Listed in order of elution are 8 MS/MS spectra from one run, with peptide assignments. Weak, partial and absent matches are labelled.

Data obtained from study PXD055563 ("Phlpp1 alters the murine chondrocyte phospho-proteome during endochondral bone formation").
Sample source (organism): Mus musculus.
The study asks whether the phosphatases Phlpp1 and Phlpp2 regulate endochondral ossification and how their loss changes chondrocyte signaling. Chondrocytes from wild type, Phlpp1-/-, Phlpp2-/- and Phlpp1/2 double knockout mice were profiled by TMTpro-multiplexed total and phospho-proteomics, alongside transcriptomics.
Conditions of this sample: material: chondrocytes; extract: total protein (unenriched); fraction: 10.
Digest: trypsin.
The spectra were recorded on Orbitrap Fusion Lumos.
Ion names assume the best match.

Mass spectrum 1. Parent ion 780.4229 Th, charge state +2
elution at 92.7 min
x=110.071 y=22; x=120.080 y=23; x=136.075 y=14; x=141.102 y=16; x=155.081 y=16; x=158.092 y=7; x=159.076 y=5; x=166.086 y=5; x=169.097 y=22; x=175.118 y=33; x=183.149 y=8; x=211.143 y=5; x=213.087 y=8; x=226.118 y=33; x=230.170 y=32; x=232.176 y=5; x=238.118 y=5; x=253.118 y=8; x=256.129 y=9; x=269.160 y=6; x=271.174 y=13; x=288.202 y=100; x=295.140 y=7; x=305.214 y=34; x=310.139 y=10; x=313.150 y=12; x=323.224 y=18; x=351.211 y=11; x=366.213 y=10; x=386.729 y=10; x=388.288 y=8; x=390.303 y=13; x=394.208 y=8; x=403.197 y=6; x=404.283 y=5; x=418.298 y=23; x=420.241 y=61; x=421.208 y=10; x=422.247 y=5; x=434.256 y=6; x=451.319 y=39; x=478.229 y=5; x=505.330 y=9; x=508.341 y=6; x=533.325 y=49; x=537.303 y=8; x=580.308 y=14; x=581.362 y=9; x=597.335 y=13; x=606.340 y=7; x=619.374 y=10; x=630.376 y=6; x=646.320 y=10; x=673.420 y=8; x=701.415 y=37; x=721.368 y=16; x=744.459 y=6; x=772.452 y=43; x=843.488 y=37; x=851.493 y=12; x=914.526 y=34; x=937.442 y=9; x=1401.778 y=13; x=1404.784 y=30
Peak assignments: 120.080 -> imm. F; 166.086 -> y1; 226.118 -> internal PAG; 238.118 -> internal PAS-H2O; 253.118 -> y2; 256.129 -> internal PAS; 305.214 -> whole tag; 313.150 -> internal GPAS; 394.208 -> internal PAGPA; 403.197 -> y4-H2O; 420.241 -> b1; 421.208 -> y4; 478.229 -> y5; 505.330 -> a2; 533.325 -> b2; 630.376 -> b3; 646.320 -> y7; 673.420 -> a4; 701.415 -> b4; 744.459 -> a5; 772.452 -> b5; 843.488 -> b6; 914.526 -> b7
Peptide: (+304.21)-DLPAAAAPAGPASF
Certainty: 0.99
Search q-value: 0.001; Observed mass: 1558.831 Da; Order not shown by the fragments: P8-A9, P11-A12

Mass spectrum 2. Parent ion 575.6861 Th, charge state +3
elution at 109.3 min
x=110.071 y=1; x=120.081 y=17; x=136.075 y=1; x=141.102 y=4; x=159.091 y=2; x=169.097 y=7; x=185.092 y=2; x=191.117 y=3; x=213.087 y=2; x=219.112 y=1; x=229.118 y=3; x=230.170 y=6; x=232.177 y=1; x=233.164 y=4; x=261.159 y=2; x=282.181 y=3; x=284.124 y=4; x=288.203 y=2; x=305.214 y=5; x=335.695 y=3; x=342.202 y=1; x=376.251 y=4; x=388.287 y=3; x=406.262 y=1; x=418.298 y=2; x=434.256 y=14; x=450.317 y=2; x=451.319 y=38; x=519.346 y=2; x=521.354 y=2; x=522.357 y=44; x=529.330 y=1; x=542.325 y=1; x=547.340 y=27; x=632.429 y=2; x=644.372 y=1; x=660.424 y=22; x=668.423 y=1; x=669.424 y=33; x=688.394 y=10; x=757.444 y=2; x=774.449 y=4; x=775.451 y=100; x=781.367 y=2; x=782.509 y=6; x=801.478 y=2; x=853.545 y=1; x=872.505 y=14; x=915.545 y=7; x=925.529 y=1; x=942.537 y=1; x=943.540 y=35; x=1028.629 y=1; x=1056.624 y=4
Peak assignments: 120.081 -> imm. F; 141.102 -> internal PA-CO; 169.097 -> internal PA; 185.092 -> internal DP-CO; 191.117 -> internal FA-CO; 213.087 -> internal DP; 219.112 -> internal FA; 229.118 -> internal ID; 233.164 -> internal LF-CO; 261.159 -> internal LF; 282.181 -> internal PAL; 284.124 -> internal DPA; 305.214 -> whole tag; 342.202 -> internal LID; 406.262 -> a1; 434.256 -> b1; 451.319 -> y1; 519.346 -> a2; 522.357 -> y2; 529.330 -> b2-H2O; 547.340 -> b2; 632.429 -> a3; 660.424 -> b3; 669.424 -> y3; 757.444 -> b4-H2O; 775.451 -> b4; 782.509 -> y4; 853.545 -> y5; 872.505 -> b5; 915.545 -> a6; 925.529 -> b6-H2O; 943.540 -> b6; 1028.629 -> a7; 1056.624 -> b7
Peptide: (+304.21)-ELIDPALFAK(+304.21)
Certainty: 0.99
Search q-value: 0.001; Observed mass: 1724.036 Da; Order not shown by the fragments: none

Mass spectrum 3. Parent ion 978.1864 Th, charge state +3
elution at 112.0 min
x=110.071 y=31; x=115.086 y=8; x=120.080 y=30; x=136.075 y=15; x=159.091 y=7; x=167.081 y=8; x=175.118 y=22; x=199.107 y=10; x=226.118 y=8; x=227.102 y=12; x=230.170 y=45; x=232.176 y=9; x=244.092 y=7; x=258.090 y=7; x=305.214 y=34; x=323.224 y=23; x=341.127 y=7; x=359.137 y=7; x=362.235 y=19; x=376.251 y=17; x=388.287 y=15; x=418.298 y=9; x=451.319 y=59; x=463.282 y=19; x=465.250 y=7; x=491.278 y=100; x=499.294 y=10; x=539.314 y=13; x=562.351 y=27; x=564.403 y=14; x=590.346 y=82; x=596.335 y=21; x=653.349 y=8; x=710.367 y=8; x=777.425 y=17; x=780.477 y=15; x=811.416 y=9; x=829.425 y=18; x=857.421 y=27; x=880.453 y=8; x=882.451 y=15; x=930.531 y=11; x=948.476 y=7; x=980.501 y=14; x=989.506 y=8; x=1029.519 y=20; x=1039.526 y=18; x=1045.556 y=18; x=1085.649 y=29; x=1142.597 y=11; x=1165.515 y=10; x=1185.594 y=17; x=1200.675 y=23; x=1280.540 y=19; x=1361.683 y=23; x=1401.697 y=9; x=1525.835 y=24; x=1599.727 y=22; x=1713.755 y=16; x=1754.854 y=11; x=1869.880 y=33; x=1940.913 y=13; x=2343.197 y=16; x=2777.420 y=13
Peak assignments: 258.090 -> internal PC(+57.02); 305.214 -> whole tag; 341.127 -> internal PC(+57.02)T-H2O; 359.137 -> internal PC(+57.02)T; 362.235 -> b1; 451.319 -> y1; 463.282 -> a2; 491.278 -> b2; 562.351 -> a3; 564.403 -> y2; 590.346 -> b3; 780.477 -> y4; 829.425 -> b5-H2O; 948.476 -> b6; 1200.675 -> y8; 1525.835 -> y11; 1869.880 -> b15; 1940.913 -> b16; 2343.197 -> y19
Peptide: (+304.21)-GEVPC(+57.02)TVTTASPLDDAVLSELK(+304.21) with a sodium ion in place of a proton (+21.982 Da) (unlocalised)
Certainty: 0.90
Observed mass: 2931.537 Da

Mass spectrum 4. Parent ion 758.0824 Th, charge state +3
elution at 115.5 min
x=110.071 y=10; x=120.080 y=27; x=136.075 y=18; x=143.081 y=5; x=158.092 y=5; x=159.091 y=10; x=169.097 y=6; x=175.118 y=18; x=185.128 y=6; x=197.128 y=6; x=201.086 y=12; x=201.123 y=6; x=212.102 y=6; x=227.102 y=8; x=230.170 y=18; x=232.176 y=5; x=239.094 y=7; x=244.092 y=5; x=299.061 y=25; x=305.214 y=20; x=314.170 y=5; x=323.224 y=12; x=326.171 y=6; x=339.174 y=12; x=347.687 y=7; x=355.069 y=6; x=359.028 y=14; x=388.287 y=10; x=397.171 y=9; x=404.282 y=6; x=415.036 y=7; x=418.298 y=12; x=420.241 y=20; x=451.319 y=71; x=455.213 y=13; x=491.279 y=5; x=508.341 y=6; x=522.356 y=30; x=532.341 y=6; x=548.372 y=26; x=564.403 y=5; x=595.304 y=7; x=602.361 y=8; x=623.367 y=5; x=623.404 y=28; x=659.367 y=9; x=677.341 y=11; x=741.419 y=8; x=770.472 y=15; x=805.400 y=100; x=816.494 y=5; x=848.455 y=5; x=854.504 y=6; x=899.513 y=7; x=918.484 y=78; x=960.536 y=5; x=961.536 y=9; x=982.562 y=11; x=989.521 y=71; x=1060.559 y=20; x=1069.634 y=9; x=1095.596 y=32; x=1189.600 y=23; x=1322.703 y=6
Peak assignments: 120.080 -> imm. F; 143.081 -> internal AA; 185.128 -> internal LA; 201.086 -> internal AE; 305.214 -> whole tag; 314.170 -> internal AEL; 420.241 -> b1; 451.319 -> y1; 522.356 -> y2; 623.404 -> y3; 677.341 -> b3; 770.472 -> y4; 805.400 -> b4; 899.513 -> y5; 918.484 -> b5; 989.521 -> b6; 1060.559 -> b7; 1189.600 -> b8
Peptide: (+304.21)-N(+0.98)QEQLAAELAEFTAK(+304.21)
Certainty: 0.99
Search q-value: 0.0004; Observed mass: 2271.225 Da; Order not shown by the fragments: Q2-E3, L9-A10

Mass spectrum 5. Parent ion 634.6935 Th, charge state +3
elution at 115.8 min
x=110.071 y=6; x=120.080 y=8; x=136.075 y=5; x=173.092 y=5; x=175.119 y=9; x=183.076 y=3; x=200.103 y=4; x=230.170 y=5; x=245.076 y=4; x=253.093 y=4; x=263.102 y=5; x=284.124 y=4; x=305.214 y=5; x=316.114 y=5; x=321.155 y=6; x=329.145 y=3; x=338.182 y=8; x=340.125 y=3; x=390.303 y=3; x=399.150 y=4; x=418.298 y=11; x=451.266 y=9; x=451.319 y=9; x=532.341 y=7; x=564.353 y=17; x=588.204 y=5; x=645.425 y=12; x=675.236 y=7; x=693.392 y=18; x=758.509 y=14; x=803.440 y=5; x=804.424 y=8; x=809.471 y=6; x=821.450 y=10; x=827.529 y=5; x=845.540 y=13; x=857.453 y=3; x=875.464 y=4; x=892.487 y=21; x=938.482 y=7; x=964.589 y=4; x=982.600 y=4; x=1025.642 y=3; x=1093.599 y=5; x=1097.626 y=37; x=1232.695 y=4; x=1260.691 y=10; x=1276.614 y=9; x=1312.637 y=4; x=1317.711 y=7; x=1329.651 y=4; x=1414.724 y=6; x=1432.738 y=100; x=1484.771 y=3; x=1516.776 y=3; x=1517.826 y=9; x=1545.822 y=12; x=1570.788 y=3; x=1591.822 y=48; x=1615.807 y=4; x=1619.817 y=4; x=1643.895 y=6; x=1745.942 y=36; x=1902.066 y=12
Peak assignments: none
Peptide: unidentified
Observed mass: 1901.059 Da

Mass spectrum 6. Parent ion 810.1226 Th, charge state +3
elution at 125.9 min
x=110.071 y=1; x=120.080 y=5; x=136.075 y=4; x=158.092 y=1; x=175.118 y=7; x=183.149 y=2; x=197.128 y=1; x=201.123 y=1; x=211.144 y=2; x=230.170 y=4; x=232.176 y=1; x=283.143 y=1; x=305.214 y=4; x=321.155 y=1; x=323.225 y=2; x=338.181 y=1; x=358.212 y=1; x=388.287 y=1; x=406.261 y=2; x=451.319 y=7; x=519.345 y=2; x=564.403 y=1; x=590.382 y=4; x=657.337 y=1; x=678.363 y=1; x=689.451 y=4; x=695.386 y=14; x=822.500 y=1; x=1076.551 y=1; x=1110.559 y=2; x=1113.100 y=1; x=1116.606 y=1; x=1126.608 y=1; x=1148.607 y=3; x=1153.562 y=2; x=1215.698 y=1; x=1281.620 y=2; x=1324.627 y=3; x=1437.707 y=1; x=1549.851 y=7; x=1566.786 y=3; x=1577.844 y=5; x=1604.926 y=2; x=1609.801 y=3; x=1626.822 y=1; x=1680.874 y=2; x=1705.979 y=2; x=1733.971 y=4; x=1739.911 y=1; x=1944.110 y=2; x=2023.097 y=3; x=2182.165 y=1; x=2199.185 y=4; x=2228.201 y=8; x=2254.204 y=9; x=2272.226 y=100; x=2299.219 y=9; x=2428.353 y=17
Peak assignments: none
Peptide: unassigned
Observed mass: 2427.346 Da

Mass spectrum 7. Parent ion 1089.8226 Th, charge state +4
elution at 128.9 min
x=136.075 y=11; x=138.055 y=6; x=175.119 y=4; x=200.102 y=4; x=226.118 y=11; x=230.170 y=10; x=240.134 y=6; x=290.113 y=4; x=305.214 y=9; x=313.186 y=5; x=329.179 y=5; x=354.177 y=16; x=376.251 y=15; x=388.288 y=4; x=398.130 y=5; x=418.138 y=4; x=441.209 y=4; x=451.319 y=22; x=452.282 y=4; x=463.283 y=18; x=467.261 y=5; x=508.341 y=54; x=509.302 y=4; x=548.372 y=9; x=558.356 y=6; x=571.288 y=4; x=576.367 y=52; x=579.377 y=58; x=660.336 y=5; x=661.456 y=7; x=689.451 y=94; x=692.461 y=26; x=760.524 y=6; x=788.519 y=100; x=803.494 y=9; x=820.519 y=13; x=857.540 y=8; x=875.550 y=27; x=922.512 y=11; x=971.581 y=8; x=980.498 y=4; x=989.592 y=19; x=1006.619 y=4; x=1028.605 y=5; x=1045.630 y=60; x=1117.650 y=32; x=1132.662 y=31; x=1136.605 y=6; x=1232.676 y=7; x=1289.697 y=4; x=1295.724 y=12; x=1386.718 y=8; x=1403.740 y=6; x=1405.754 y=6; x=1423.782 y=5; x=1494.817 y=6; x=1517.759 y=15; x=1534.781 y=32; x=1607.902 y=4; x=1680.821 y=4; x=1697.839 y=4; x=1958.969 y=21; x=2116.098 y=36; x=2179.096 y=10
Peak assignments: 136.075 -> imm. Y; 200.102 -> internal AQ; 226.118 -> internal PQ; 305.214 -> whole tag; 313.186 -> internal LAQ; 329.179 -> internal GSLA; 354.177 -> internal PQQ; 376.251 -> b1; 418.138 -> internal N(+0.98)GNM; 441.209 -> internal SPQQ; 451.319 -> y1; 463.283 -> b2; 467.261 -> internal PQQL; 508.341 -> y2; 548.372 -> a3; 558.356 -> b3-H2O; 576.367 -> b3; 579.377 -> y3; 661.456 -> a4; 689.451 -> b4; 692.461 -> y4; 760.524 -> a5; 788.519 -> b5; 803.494 -> y5-NH3; 820.519 -> y5; 857.540 -> b6-H2O; 875.550 -> b6; 971.581 -> b7-H2O; 989.592 -> b7; 1028.605 -> y7-NH3; 1045.630 -> y7; 1117.650 -> b8; 1132.662 -> y8; 1232.676 -> b9; 1289.697 -> b10; 1295.724 -> y9; 1386.718 -> b11-NH3; 1403.740 -> b11; 1423.782 -> y10; 1494.817 -> y11; 1517.759 -> b12-NH3; 1534.781 -> b12; 1607.902 -> y12; 1680.821 -> b13-NH3; 1697.839 -> b13
Peptide: (+304.21)-ASLLVSNQN(+0.98)GNMYTSSVYGSLASVLAQYSPQQLAGK(+304.21)
Certainty: 0.99
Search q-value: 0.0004; Observed mass: 4355.261 Da; Order not shown by the fragments: T14-V24, P30-Q31

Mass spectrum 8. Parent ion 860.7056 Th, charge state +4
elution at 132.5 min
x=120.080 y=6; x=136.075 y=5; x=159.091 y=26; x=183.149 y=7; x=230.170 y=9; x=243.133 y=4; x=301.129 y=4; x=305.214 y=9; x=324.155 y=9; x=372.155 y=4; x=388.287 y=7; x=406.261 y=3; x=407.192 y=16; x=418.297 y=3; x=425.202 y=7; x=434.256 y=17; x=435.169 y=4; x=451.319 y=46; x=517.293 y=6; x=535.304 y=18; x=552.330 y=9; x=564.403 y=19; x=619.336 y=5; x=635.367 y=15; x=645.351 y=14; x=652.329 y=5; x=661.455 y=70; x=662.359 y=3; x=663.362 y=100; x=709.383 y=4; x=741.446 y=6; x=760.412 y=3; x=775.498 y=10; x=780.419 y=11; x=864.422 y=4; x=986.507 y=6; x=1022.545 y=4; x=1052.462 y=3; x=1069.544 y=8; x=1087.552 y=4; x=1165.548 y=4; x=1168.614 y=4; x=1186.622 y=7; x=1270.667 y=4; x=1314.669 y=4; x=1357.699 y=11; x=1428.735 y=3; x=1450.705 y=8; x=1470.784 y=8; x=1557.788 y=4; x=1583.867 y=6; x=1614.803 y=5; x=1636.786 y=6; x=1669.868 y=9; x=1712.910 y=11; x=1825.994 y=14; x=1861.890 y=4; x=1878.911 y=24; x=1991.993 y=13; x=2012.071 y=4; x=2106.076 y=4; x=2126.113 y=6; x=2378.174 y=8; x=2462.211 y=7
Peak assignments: 159.091 -> imm. W; 243.133 -> internal IE; 301.129 -> internal NW; 305.214 -> whole tag; 324.155 -> internal PPE; 406.261 -> a1; 425.202 -> internal PPET; 434.256 -> b1; 451.319 -> y1; 517.293 -> b2-H2O; 535.304 -> b2; 564.403 -> y2; 635.367 -> a3; 645.351 -> b3-H2O; 652.329 -> internal PPETVQ; 661.455 -> y3; 663.362 -> b3; 760.412 -> b4; 775.498 -> y4; 986.507 -> b6; 1069.544 -> b7-H2O; 1087.552 -> b7; 1168.614 -> b8-H2O; 1186.622 -> b8; 1270.667 -> y8; 1357.699 -> y9; 1428.735 -> b10; 1470.784 -> y10; 1583.867 -> y11; 1614.803 -> b11; 1712.910 -> y12; 1825.994 -> y13; 2012.071 -> y14; 2126.113 -> y15; 2378.174 -> b18; 2462.211 -> b19-NH3
Peptide: (+304.21)-ETQPPETVQNWIELLSGETWNPLK(+304.21) with a sodium ion in place of a proton (+21.982 Da) (unlocalised)
Certainty: 0.90
Observed mass: 3438.793 Da